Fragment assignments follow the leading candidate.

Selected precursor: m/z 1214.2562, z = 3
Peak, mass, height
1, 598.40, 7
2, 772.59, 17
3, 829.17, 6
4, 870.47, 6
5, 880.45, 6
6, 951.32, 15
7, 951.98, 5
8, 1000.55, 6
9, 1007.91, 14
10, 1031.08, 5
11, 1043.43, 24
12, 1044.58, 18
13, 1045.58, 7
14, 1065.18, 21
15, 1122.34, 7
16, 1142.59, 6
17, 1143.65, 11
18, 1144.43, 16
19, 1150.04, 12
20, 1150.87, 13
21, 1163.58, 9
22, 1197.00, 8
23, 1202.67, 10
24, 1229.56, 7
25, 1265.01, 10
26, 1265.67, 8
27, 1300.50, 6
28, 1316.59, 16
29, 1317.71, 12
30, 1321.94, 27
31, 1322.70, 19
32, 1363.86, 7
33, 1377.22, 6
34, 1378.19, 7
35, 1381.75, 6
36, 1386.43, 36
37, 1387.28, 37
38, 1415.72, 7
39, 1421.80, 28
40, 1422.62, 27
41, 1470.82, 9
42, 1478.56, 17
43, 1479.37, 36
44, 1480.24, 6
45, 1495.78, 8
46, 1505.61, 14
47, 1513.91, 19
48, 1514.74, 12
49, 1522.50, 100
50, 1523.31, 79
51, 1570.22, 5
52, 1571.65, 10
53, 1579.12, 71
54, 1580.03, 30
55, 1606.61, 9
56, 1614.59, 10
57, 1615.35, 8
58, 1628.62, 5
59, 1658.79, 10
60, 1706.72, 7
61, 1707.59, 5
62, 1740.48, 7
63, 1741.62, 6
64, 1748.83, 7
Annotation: y8+ (880.45), y9+ +Y (1043.43), y10+ +V (1142.59), y11+ +S (1229.56), y12+ +S (1316.59), y13+ +V (1415.72), y14++ +K (772.59), y15++ +L (829.17), y17++ +DE (951.32), y18++ +I (1007.91), y19++ +D (1065.18), y21++ +GL (1150.04), y23++ +ND (1265.01), y24++ +N (1321.94), y25++ +E (1386.43), y26++ +A (1421.80), y27++ +N (1478.56), y28++ +S (1522.50), y29++ +I (1579.12), y30++ +A (1614.59), y32+++ +NS (1143.65), b6+ (598.40), b9+ +SNA (870.47), y25-H2O++ (1377.22), y9+ 13C (1044.58), y12+ 13C (1317.71)
Top hit: VLNSAISNAENNDGLDIDELKVSSVYIDEGSTMK (prob. 0.99)
Calculated monoisotopic mass: 3639.7462 Da
Error: +0.2 ppm
Explained intensity: 51%
Cleavages seen: 21 of 33
Neutral mass: 3639.747 Da
Order taken from the database: V1-L2, N3-S4, N12-D13, G14-L15, D18-E19, I27-K34

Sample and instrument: Species listed for the study: Bathymodiolus thermophilus and Bathymodiolus azoricus. Conditions of this sample: material: gill tissue. Digest: trypsin. Fragment tolerance: 0.5 m/z.